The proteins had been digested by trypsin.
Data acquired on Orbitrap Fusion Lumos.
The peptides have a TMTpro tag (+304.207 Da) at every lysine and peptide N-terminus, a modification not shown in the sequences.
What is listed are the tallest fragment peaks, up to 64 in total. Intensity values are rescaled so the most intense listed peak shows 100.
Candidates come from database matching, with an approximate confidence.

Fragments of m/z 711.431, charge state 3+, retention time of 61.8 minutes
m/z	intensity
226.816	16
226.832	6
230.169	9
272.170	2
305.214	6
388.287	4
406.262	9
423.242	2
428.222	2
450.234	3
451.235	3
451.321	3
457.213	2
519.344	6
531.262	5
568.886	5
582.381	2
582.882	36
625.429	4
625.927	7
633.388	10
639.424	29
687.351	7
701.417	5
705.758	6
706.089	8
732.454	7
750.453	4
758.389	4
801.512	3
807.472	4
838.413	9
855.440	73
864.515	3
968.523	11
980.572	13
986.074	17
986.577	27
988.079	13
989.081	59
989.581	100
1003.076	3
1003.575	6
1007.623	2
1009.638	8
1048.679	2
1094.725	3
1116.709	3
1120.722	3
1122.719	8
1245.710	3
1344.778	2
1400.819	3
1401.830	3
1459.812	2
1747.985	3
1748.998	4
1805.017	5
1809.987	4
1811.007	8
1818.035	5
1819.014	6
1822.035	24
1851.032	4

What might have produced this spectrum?
TLNVKIPAGVGNGQR, firm

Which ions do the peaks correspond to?
y9 at 855.440; b5²⁺ at 582.882; b6²⁺ at 639.424; y10 at 968.523; b3 at 633.388; b1 at 406.262; y9-NH3 at 838.413; precursor-NH3³⁺+i at 706.089; b4 at 732.454; y7 at 687.351; tag ion at 305.214; b2 at 519.344; precursor-NH3³⁺ at 705.758; y5 at 531.262; y8 at 758.389; y12²⁺ at 750.453; y13²⁺ at 807.472; y11+i at 1401.830; y11 at 1400.819; b10²⁺ at 801.512; y4-NH3 at 457.213; y9²⁺ at 428.222

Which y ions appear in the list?
y5, y7, y8, y9, y10, y11, y12 and y13.

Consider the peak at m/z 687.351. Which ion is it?
That's y7 at m/z 687.351, in other words the last 7 residues (GVGNGQR), charge 1+.

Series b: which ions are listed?
b1, b2, b3, b4, b5, b6 and b10.

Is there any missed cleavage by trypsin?
Total missed: 1 (after K5).